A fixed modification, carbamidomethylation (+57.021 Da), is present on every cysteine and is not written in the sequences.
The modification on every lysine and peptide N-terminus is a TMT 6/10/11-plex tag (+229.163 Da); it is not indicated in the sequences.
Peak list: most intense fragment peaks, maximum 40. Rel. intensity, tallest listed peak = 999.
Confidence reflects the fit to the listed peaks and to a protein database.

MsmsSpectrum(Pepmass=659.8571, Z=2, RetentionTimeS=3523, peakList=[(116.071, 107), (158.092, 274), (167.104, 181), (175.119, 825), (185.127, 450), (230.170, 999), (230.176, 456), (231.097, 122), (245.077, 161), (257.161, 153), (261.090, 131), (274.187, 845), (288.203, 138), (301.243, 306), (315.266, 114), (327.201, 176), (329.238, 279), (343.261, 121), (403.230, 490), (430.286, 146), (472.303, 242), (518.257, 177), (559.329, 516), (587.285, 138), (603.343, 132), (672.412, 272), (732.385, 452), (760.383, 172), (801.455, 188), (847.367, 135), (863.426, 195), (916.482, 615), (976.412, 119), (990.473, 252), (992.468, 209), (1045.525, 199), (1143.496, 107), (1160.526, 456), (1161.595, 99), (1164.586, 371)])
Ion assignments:
175.12	y1
274.19	y2
403.23	y3
518.26	y4
760.38	y6
990.47	y8
329.24	b1
430.29	b2
559.33	b3
672.41	b4
801.46	b5
916.48	b6
1045.53	b7
158.09	y1-NH3
257.16	y2-NH3
301.24	a1
231.10	int TE
245.08	int ED
230.17	whole tag
Possible sequences:
* VTELEDEVR (very high)
Modified residues: only the fixed ones; Theoretical neutral mass: 1317.6979 Da; Mass error: +1.3 ppm; Matched intensity: 61%; Backbone bonds with an ion: 8 of 8; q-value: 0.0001; From protein: WD repeat-containing protein 18 (WDR18, Q9BV38); Taxon: Homo sapiens; Neutral mass: 1317.700 Da

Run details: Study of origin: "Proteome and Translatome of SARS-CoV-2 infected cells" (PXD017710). Organism of origin: Homo sapiens. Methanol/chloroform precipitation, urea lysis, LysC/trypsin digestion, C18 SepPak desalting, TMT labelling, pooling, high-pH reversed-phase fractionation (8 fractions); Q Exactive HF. Experimental condition: run type: fraction series; material: cells; fraction: 1. The digest was prepared with trypsin. Mass spectrometer Q Exactive HF, fragmentation HCD.